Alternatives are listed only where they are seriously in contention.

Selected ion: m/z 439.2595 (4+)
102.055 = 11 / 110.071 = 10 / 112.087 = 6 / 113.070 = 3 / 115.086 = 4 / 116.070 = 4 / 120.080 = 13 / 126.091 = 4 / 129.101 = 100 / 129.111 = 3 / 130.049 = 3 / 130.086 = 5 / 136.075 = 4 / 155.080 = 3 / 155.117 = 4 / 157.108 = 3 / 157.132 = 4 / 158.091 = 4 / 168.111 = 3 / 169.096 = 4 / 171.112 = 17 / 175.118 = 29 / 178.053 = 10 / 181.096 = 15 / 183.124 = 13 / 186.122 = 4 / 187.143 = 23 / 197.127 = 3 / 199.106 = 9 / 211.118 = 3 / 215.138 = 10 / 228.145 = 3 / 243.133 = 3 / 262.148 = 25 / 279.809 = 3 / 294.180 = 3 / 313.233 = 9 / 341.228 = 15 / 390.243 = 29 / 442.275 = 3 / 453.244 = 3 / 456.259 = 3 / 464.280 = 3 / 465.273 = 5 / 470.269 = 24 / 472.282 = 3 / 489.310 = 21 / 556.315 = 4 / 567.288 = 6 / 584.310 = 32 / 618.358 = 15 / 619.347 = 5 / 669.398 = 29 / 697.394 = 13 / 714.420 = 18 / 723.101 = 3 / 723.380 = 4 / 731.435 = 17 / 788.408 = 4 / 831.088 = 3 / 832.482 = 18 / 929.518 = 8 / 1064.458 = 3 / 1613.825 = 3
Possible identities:
* RALENIKPTLEVKSR (prob. 0.99)
Modified residues: none
Precursor error: -6.9 ppm
Cleavages seen: 13 of 14
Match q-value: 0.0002
Source protein: Small ribosomal subunit protein uS7 (rspG, Q9L0K4)
Precursor neutral mass: 1753.009 Da
Order taken from the database: R1-A2
Labelled peaks: 175.12 [y1]; 262.15 [y2]; 390.24 [y3]; 489.31 [y4]; 618.36 [y5]; 731.44 [y6]; 832.48 [y7]; 465.27 [y8^2+]; 228.15 [b2]; 341.23 [b3]; 470.27 [b4]; 584.31 [b5]; 697.39 [b6]; 157.11 [y1-H2O]; 158.09 [y1-NH3]; 472.28 [y4-NH3]; 211.12 [b2-NH3]; 453.24 [b4-NH3]; 567.29 [b5-NH3]; 129.11 [a1]; 313.23 [a3]; 442.28 [a4]; 556.32 [a5]; 669.40 [a6]; 171.11 [int PT-CO]; 181.10 [int PT-H2O]; 187.14 [int TL-CO]; 197.13 [int TL-H2O]; 199.11 [int PT]; 215.14 [int TL]; 243.13 [int LE]; 102.06 [immonium E]; 112.09 [immonium R-NH3]

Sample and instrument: Species sampled: Streptomyces coelicolor A3(2). YEME cultures treated with 0.25 µg/ml tetracycline for 2 h; 70S ribosomes purified by sucrose gradient, urea denatured, reduced, alkylated, trypsin digested, C18 cleaned; nanoLC C18 100 min gradient, Q Exactive HCD, label-free quantification in MaxQuant. Recorded for this sample: strain: A3(2); material: 70S ribosome fraction; genotype: wild type; treatment: untreated. The proteins had been digested by trypsin. The fragmentation method was HCD, and the measurements were made on Q Exactive.